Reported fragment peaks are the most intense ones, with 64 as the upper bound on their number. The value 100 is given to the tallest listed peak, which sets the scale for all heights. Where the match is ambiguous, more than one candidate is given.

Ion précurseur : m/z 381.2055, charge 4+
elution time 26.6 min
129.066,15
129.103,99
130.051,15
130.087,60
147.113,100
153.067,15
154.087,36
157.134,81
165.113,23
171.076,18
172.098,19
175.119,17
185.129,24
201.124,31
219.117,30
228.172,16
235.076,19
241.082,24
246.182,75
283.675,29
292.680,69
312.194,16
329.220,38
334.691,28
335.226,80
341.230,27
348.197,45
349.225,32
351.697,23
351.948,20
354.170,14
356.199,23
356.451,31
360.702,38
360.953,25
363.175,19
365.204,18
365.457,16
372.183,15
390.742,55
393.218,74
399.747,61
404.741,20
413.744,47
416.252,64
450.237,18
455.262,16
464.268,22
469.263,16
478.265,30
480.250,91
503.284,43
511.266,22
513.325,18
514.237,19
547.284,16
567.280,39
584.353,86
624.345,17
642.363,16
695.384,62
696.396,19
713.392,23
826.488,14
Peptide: ALRKDIEESSM[+15.9949]VK, very strong
Formula: C63H112N18O23S
Theoretical neutral mass: 1520.7868 Da
Precursor mass error: +4.0 ppm
Explained intensity: 55%
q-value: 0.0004
Protein: Neurofilament medium polypeptide (Nefm, P08553)
Species: Mus musculus
Neutral mass: 1520.793 Da
Fragment annotation:
129.066,15 n/a
129.103,99 y1-H2O+
130.051,15 n/a
130.087,60 y1-NH3+
147.113,100 y1+
153.067,15 n/a
154.087,36 n/a
157.134,81 a2+
165.113,23 n/a
171.076,18 n/a
172.098,19 n/a
175.119,17 n/a
185.129,24 b2+
201.124,31 n/a
219.117,30 n/a
228.172,16 y2-H2O+
235.076,19 internal SM[+15.9949]
241.082,24 n/a
246.182,75 y2+
283.675,29 b5-H2O++
292.680,69 b5++
312.194,16 n/a
329.220,38 y3-CH4SO+
334.691,28 n/a
335.226,80 n/a
341.230,27 b3+
348.197,45 n/a
349.225,32 b6++
351.697,23 n/a
351.948,20 n/a
354.170,14 n/a
356.199,23 n/a
356.451,31 n/a
360.702,38 n/a
360.953,25 n/a
363.175,19 n/a
365.204,18 p-CH4SO++++
365.457,16 p-CH4SO++++ isotope
372.183,15 n/a
390.742,55 n/a
393.218,74 y3+
399.747,61 n/a
404.741,20 b7-H2O++
413.744,47 b7++
416.252,64 y4-CH4SO+
450.237,18 n/a
455.262,16 n/a
464.268,22 n/a
469.263,16 b8-H2O++
478.265,30 b8++
480.250,91 y4+
503.284,43 y5-CH4SO+
511.266,22 n/a
513.325,18 n/a
514.237,19 n/a
547.284,16 n/a
567.280,39 y5+
584.353,86 b5+
624.345,17 n/a
642.363,16 n/a
695.384,62 n/a
696.396,19 n/a
713.392,23 n/a
826.488,14 b7+

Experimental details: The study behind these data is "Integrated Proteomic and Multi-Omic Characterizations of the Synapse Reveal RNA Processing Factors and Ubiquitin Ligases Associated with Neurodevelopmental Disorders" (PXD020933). The study covers Homo sapiens and Mus musculus. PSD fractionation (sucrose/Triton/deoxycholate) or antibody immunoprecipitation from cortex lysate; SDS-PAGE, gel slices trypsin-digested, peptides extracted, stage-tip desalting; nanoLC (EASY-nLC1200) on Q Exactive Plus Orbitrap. Sample details: material: cortex; genotype: wild type; treatment: immunoprecipitation with anti-CUL3; time: adult; extract: immunoprecipitate. Digest: trypsin. The technique used to fragment the peptides was HCD.